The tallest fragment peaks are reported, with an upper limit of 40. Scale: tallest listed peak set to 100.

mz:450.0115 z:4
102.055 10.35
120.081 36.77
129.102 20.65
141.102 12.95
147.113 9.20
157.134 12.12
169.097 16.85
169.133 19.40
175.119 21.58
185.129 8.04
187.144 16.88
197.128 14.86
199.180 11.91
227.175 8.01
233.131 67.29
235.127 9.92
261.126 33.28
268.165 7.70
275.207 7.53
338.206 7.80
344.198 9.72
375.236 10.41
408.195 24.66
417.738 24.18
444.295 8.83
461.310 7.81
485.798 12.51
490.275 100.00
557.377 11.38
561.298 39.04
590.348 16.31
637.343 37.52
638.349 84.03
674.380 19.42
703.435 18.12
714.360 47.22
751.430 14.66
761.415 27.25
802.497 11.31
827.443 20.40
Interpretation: TIRPMDLPAVIESVKK, probability 0.99
Monoisotopic mass: 1796.0230 Da | Share of listed intensity explained: 25% | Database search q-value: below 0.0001 | Neutral mass: 1796.017 Da | Order not fixed by the main ion series: T1-D6, P8-A9, S13-V14
Annotated peaks:
102.055 10.35 imm. E
120.081 36.77 unknown
129.102 20.65 y(1)-18
141.102 12.95 unknown
147.113 9.20 y(1)
157.134 12.12 unknown
169.097 16.85 unknown
169.133 19.40 unknown
175.119 21.58 unknown
185.129 8.04 unknown
187.144 16.88 a(2)
197.128 14.86 b(2)-18
199.180 11.91 unknown
227.175 8.01 unknown
233.131 67.29 unknown
235.127 9.92 unknown
261.126 33.28 unknown
268.165 7.70 internal-PAV
275.207 7.53 y(2)
338.206 7.80 unknown
344.198 9.72 unknown
375.236 10.41 unknown
408.195 24.66 unknown
417.738 24.18 unknown
444.295 8.83 unknown
461.310 7.81 y(4)
485.798 12.51 y(9)(2+)
490.275 100.00 unknown
557.377 11.38 unknown
561.298 39.04 unknown
590.348 16.31 y(5)
637.343 37.52 unknown
638.349 84.03 unknown
674.380 19.42 unknown
703.435 18.12 y(6)
714.360 47.22 b(6)
751.430 14.66 unknown
761.415 27.25 unknown
802.497 11.31 y(7)
827.443 20.40 b(7)

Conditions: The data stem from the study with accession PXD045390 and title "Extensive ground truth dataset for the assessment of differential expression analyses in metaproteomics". The protease here was trypsin. Instrument used: Orbitrap Exploris 480. Fragmentation used: HCD.